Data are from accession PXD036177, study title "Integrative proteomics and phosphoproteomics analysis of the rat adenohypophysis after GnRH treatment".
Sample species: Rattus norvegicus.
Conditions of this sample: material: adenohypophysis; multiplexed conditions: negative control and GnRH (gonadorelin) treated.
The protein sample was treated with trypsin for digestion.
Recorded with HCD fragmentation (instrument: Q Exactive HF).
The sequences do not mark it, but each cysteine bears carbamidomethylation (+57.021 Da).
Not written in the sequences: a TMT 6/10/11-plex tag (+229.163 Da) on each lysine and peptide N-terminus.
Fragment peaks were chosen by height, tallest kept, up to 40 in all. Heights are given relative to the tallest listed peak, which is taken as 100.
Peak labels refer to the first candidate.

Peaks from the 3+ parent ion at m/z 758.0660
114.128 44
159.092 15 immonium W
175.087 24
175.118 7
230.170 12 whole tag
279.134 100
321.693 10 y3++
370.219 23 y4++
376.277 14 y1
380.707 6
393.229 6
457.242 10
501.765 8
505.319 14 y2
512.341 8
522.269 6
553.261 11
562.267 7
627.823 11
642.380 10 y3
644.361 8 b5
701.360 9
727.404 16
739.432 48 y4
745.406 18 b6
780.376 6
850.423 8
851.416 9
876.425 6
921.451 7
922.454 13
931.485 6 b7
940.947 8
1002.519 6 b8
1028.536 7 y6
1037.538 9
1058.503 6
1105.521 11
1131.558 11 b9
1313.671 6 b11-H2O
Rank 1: SGAQATWAELSW[Oxidation]PHEK
Probability: 0.75